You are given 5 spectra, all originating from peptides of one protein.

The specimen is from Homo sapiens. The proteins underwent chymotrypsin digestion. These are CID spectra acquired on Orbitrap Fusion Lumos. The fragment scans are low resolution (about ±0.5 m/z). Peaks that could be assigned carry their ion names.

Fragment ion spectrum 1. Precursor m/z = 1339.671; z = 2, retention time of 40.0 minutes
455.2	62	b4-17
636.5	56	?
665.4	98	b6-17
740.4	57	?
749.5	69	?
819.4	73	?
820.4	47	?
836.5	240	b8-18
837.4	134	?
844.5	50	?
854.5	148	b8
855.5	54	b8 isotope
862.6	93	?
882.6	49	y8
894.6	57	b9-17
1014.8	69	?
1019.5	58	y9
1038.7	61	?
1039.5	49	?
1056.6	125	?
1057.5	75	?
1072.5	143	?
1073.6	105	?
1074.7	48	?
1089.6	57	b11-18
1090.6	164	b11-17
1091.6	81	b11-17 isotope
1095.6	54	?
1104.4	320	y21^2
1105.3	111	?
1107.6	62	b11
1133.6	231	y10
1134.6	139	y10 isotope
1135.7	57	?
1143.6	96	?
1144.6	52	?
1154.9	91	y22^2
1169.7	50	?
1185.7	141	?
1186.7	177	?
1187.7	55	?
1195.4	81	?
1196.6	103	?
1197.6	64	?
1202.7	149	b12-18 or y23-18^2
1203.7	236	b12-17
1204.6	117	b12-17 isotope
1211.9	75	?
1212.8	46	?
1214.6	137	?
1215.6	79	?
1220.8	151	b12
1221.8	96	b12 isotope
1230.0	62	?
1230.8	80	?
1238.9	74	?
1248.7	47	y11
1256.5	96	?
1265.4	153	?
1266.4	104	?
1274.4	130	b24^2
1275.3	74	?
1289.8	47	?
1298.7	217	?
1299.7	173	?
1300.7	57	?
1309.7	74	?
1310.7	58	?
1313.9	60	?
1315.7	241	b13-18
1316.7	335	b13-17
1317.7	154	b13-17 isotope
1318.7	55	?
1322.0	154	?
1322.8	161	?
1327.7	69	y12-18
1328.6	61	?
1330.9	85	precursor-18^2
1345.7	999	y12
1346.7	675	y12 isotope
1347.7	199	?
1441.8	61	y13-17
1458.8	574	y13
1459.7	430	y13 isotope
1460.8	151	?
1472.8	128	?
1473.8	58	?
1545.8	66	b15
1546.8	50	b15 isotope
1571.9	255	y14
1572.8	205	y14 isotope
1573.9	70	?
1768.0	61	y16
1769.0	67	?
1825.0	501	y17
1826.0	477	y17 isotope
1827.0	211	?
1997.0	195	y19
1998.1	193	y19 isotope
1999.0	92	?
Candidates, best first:
1) QQNTPIGDGPVLLPDNHYLSTQSAL (secure)

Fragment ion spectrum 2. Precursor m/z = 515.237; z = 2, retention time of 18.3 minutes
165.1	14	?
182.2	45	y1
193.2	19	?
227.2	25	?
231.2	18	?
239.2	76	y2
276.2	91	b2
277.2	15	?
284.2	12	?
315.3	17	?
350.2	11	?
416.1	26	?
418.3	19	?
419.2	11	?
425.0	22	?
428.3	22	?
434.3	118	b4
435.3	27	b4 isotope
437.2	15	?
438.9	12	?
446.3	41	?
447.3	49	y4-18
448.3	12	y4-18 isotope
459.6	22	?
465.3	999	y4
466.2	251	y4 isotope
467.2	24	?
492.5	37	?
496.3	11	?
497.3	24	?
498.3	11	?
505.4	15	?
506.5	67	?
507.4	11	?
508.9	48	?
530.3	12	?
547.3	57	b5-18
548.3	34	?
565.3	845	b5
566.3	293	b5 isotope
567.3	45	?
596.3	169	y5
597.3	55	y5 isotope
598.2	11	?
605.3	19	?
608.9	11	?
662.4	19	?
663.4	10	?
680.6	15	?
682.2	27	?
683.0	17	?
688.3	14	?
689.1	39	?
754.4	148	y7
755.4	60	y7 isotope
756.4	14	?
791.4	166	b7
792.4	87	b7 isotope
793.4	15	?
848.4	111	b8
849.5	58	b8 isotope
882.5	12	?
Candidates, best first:
1) FKSAMPEGY (secure)

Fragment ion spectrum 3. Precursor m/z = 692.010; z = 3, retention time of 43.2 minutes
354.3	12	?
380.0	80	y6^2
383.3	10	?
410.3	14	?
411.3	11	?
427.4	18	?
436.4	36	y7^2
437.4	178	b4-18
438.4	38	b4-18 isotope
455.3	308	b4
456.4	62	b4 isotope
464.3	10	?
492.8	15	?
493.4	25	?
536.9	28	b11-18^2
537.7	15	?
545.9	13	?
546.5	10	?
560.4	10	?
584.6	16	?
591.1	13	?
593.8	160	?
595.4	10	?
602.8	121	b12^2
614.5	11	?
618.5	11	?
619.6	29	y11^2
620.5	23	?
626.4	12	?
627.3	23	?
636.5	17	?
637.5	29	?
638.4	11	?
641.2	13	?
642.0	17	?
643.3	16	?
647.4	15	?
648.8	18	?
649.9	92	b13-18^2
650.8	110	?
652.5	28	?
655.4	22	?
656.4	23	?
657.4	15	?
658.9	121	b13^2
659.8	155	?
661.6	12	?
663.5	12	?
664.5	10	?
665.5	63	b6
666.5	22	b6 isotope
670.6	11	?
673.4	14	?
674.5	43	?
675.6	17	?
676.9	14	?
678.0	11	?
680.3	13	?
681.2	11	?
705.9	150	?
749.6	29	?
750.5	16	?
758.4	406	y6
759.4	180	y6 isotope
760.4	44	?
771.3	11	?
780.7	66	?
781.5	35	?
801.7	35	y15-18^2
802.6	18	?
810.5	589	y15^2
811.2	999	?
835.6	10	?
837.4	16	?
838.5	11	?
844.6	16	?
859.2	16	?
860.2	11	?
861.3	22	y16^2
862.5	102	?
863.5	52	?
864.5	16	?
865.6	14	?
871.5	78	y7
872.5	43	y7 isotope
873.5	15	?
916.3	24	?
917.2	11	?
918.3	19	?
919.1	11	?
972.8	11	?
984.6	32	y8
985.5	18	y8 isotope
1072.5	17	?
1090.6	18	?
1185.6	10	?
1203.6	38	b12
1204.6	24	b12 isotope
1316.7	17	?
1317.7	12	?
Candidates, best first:
1) [-17.0265]-QQNTPIGDGPVLLPDNHYL (secure)

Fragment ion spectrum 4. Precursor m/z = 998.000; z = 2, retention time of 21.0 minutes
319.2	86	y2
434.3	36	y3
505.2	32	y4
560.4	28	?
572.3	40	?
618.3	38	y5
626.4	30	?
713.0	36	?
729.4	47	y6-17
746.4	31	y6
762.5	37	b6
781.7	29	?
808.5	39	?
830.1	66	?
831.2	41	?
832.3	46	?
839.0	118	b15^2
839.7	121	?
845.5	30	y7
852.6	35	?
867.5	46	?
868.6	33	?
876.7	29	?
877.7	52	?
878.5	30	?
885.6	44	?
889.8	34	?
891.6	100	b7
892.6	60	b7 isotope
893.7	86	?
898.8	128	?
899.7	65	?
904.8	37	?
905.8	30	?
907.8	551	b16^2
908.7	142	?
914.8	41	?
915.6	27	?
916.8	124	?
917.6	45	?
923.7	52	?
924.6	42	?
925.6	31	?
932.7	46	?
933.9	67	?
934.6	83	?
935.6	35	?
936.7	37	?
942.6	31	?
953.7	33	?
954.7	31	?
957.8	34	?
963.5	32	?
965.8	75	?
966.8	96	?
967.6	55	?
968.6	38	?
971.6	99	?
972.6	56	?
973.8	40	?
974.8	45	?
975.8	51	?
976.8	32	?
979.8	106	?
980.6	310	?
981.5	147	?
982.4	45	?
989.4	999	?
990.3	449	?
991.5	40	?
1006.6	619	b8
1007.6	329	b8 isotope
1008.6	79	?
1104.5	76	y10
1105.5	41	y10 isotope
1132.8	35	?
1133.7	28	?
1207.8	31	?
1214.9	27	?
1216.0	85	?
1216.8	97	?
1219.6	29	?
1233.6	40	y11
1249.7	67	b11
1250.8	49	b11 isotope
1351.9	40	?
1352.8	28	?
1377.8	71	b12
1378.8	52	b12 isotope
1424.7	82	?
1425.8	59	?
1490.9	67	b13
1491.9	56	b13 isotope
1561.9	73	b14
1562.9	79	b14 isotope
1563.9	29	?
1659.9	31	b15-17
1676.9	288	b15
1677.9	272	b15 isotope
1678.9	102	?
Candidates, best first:
1) KIRHNIEDGSVQLADHY (secure)

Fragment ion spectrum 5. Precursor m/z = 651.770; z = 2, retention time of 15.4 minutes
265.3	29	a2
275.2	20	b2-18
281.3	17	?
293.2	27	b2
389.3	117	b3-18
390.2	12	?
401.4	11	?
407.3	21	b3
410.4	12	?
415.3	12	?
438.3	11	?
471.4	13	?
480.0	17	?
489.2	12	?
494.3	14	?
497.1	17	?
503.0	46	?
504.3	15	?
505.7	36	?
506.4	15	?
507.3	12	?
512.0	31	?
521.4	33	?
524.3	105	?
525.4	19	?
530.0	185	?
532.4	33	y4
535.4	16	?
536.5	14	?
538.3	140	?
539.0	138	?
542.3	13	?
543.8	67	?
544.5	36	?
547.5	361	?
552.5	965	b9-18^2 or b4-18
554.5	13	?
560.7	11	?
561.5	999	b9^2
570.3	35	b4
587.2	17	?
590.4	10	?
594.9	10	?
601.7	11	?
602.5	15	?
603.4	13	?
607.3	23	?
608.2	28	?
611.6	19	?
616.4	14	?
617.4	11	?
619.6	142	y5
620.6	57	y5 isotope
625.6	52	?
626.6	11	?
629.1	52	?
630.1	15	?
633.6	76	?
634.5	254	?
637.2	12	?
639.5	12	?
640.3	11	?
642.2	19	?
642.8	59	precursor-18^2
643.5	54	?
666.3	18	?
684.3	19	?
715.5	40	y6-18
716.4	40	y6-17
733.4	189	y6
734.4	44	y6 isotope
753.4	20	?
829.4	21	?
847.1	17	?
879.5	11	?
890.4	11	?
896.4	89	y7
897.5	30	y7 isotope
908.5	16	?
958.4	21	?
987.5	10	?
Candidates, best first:
1) EYNYNSHNVY (secure)

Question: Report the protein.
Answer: Green fluorescent protein (GFP, P42212, Aequorea victoria).

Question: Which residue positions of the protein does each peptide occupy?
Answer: FKSAMPEGY (84-92), EYNYNSHNVY (142-151), KIRHNIEDGSVQLADHY (166-182), QQNTPIGDGPVLLPDNHYL (183-201), QQNTPIGDGPVLLPDNHYLSTQSAL (183-207).

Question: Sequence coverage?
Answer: The peptides include 61 of the 238 residues of the protein (26%).